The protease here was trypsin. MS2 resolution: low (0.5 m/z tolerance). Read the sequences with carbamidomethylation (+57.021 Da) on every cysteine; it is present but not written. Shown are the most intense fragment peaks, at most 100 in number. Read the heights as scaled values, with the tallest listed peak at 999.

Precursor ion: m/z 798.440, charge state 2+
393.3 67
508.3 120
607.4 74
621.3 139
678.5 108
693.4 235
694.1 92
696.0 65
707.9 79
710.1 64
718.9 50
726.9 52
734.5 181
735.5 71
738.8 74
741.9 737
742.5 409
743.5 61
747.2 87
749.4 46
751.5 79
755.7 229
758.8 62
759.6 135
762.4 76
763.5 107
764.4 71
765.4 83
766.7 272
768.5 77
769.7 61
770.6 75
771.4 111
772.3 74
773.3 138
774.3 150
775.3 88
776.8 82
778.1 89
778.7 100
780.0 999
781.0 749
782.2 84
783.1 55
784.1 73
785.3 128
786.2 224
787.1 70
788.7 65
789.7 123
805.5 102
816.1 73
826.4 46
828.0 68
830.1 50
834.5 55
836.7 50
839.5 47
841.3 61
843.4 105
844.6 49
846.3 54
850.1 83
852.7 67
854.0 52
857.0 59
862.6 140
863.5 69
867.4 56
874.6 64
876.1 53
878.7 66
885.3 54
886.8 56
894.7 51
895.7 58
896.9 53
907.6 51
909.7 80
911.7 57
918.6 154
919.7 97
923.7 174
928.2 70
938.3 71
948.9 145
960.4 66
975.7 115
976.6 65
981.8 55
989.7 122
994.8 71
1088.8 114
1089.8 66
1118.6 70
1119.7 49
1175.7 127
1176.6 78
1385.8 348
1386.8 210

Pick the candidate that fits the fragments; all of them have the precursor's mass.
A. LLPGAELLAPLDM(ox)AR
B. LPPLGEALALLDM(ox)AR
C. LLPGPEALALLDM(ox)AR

B = LPPLGEALALLDM(ox)AR. Matched b and y ions by option: 9 for A, 17 for B and 14 for C.

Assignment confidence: very strong
Fragment annotation:
mz,ion
393.3,y3
508.3,y4
607.4,b6
621.3,y5
678.5,b7
693.4,y13 2+
734.5,y6
735.5,y6 isotope
741.9,y14 2+
763.5,a8
789.7,p-H2O 2+
805.5,y7
862.6,b9
863.5,b9 isotope
918.6,y8
919.7,y8 isotope
975.7,b10
976.6,b10 isotope
989.7,y9
1088.8,b11
1089.8,b11 isotope
1118.6,y10
1119.7,y10 isotope
1175.7,y11
1176.6,y11 isotope
1385.8,y13
1386.8,y13 isotope